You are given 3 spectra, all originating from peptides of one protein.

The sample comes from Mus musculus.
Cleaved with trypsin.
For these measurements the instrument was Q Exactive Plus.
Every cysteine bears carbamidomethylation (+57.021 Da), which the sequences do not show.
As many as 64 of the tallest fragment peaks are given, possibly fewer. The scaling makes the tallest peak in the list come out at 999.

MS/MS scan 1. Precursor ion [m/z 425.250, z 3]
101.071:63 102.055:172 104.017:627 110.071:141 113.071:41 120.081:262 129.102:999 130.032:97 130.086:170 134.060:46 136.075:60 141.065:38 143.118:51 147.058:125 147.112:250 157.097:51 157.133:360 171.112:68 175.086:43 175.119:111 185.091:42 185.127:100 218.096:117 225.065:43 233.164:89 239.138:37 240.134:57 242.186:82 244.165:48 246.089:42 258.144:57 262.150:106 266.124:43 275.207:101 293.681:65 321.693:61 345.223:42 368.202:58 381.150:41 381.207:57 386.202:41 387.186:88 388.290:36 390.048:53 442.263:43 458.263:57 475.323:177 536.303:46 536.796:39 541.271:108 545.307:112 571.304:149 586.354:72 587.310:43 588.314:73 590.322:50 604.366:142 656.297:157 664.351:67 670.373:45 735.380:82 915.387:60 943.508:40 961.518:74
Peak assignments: 147.112 is y1 +K, 275.207 is y2 +K, 388.290 is y3 +L, 475.323 is y4 +S, 604.366 is y5 +E, 961.518 is y8 +EEV, 545.307 is y9^2+ +K, 185.127 is b2 +AL, 442.263 is b4 +KE, 571.304 is b5 +E, 670.373 is b6 +V, 129.102 is y1-H2O, 130.086 is y1-NH3, 586.354 is y5-H2O, 293.681 is y5-H2O^2+, 943.508 is y8-H2O, 536.303 is y9-H2O^2+, 536.796 is y9-NH3^2+, 157.133 is a2, 387.186 is internal KEE, 102.055 is imm. E
Sequence: ALKEEVESLKK (near certain)

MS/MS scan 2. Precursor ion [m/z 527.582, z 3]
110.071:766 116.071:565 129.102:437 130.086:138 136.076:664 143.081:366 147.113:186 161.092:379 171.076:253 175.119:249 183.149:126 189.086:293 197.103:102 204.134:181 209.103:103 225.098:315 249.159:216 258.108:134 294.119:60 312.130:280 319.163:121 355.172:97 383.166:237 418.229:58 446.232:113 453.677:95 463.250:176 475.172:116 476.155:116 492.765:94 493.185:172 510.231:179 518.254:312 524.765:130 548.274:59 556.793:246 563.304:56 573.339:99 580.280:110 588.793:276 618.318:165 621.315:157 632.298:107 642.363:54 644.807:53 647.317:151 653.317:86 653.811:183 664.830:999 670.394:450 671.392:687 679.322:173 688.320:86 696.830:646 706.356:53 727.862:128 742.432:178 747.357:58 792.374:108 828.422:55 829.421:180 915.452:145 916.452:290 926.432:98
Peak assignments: 175.119 is y1 +R, 510.231 is y4 +TM[+15.9949]S, 706.356 is y6 +PV, 524.765 is y9^2+ +GRE, 588.793 is y10^2+ +Q, 653.317 is y11^2+ +E, 696.830 is y12^2+ +S, 747.357 is y13^2+ +T, 189.086 is b2 +ST, 492.765 is y9-CH4SO^2+, 556.793 is y10-CH4SO^2+, 580.280 is y10-NH3^2+, 621.315 is y11-CH4SO^2+, 644.807 is y11-NH3^2+, 664.830 is y12-CH4SO^2+, 688.320 is y12-NH3^2+, 171.076 is b2-H2O, 258.108 is b3-H2O, 161.092 is a2
Sequence: STSEQGREPVTM[+15.9949]SR (near certain)

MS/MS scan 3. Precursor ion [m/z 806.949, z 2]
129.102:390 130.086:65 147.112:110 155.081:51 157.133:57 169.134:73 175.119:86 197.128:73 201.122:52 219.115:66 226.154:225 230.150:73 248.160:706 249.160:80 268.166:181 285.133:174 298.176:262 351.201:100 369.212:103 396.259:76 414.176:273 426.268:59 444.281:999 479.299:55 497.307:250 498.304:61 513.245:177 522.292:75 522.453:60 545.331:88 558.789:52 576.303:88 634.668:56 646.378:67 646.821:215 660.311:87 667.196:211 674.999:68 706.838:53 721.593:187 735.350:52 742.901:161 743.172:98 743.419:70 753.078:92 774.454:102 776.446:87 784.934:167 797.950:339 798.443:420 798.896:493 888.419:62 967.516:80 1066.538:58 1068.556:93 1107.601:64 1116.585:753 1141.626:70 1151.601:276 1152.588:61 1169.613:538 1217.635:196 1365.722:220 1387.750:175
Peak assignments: 147.112 is y1 +K, 248.160 is y2 +T, 444.281 is y4 +PV, 545.331 is y5 +T, 646.378 is y6 +T, 1116.585 is y11, 1217.635 is y12 +T, 1387.750 is y14 +GL, 742.901 is y15^2+ +P, 226.154 is b2 +KP, 396.259 is b4 +GL, 497.307 is b5 +T, 967.516 is b10, 1068.556 is b11 +T, 1169.613 is b12 +T, 1365.722 is b14 +PV, 129.102 is y1-H2O, 130.086 is y1-NH3, 230.150 is y2-H2O, 426.268 is y4-H2O, 479.299 is b5-H2O, 1151.601 is b12-H2O, 1152.588 is b12-NH3, 576.303 is b12-H2O^2+, 1141.626 is a12, 797.950 is precursor-H2O^2+, 798.443 is precursor-NH3^2+, 155.081 is internal PG, 169.134 is internal PV-CO, 197.128 is internal PV, 201.122 is internal VT, 268.166 is internal PGL, 298.176 is internal TPV, 369.212 is internal PGLT
Sequence: KPGLTPSQSATTPVTK (near certain)

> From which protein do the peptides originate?
CTTNBP2 N-terminal-like protein (Cttnbp2nl, Q99LJ0).

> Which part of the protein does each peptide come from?
ALKEEVESLKK (262-272), STSEQGREPVTMSR (285-298), KPGLTPSQSATTPVTK (585-600).

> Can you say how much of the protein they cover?
Residue count: 41 covered of 638 total (6%).